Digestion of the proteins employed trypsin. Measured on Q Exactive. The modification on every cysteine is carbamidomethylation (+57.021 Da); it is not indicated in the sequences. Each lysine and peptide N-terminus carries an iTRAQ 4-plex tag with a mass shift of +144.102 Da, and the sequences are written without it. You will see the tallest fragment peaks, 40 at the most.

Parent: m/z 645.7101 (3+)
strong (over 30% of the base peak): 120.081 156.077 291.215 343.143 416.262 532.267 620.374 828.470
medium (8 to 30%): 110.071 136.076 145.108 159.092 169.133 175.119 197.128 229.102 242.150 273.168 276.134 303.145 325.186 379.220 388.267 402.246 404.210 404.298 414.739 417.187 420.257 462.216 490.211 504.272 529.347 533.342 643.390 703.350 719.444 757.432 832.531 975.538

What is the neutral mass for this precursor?
Neutral mass = 3 × (m/z − 1.00728) = 1934.108 Da.

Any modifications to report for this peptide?
None.

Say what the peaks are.
291.215 y1 +K; 420.257 y2 +E; 533.342 y3 +I; 620.374 y4 +S; 719.444 y5 +V; 832.531 y6 +L; 416.262 b3 +ASL; 529.347 b4 +I; 643.390 b5 +N; 757.432 b6 +N; 828.470 b7 +A; 975.538 b8 +F; 402.246 y2-H2O; 388.267 a3; 242.150 int(QL); 276.134 int(FQ); 120.081 immonium F; 145.108 whole tag

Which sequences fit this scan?
#1 ASLINNAFQLVSIEK, almost certain

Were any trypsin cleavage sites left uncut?
No site was missed.

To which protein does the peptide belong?
Endoplasmic reticulum aminopeptidase 1 (Erap1, Q9EQH2), residues 626 to 640.

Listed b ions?
b3, b4, b5, b6, b7 and b8.